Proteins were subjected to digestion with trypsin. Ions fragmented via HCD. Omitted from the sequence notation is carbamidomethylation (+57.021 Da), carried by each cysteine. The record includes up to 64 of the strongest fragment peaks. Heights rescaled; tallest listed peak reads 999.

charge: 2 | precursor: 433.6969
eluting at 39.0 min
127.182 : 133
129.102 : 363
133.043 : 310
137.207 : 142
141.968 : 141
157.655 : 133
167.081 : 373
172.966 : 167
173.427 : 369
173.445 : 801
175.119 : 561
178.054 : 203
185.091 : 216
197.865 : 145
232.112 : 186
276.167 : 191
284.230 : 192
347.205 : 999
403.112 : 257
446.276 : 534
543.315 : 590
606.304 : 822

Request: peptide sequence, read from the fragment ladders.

The precursor, m/z 433.6969 with charge state 2+, has neutral mass 865.379 Da.

y-ion series, C-terminus onward, starting at 19.018 (water plus a proton):
y1 175.119: +156.101 = R
y2 276.167: +101.048 = T
y3 347.205: +71.038 = A
y4 446.276: +99.071 = V
y5 606.304: +160.028 = C(+57.02)
From the final y ion to the full peptide (MH+): 260.08 = maybe E + M; order not shown

What the steps support is (260.08 Da)CVATR; they leave the rest open.

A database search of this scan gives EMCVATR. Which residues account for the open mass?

260.08: EM, 260.083 by calculation
The peptide's calculated mass is 865.379 Da.

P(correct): 99%
What each peak is:
immonium C(cam)	133.043
y1	175.119
y2	276.167
y3	347.205
b3-H2O	403.112
y4	446.276
y5	606.304